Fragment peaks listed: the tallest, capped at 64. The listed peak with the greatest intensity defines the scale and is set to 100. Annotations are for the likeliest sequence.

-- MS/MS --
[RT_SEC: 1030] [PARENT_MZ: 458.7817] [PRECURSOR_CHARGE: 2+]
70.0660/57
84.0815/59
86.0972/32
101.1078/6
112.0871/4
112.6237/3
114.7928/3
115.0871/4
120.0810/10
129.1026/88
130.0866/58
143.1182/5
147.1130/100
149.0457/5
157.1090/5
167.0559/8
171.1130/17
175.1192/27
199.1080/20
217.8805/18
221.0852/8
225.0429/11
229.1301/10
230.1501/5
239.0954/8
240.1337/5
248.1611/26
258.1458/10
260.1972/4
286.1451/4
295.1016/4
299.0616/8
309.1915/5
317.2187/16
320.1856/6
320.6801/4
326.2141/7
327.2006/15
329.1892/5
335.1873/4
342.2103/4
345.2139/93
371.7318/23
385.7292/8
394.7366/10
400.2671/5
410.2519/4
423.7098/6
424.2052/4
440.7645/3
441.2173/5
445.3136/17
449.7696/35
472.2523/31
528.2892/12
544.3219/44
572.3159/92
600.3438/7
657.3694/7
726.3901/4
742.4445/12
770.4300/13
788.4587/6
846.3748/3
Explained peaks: 147.11 y1, 129.10 y1-H2O, 84.08 Imm-K-NH3, 130.09 y1-NH3, 86.10 Imm-L/I, 472.25 b4, 445.31 y4, 317.22 y3, 742.44 y7-H2O, 385.73 b7^2, 657.37 b6, 600.34 b5, 320.19 b6-H2O^2, 101.11 Imm-K, 329.19 b6^2, 260.20 y2, 112.09 Imm-R-NH3
ID: RLSDKGLK (high)
Modified residues: none; Monoisotopic mass: 915.5502 Da; Matched intensity: 40%; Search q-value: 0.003; Source protein: Heterogeneous nuclear ribonucleoprotein U (Hnrnpu, Q8VEK3); Taxon: Mus musculus; Observed mass: 915.549 Da; Order taken from the database: R1-D4

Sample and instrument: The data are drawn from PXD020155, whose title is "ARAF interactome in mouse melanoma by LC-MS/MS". The sample was prepared from Mus musculus. Conditions of this sample: strain: NRAS-mutated mouse melanoma cells; material: cultured melanoma cells; medium: HAM F-12 with 10% fetal bovine serum; extract: anti-ARAF immunoprecipitation, on-bead tryptic digest. The digesting enzyme was trypsin. Fragmentation was carried out by HCD, with Q Exactive HF-X as the instrument.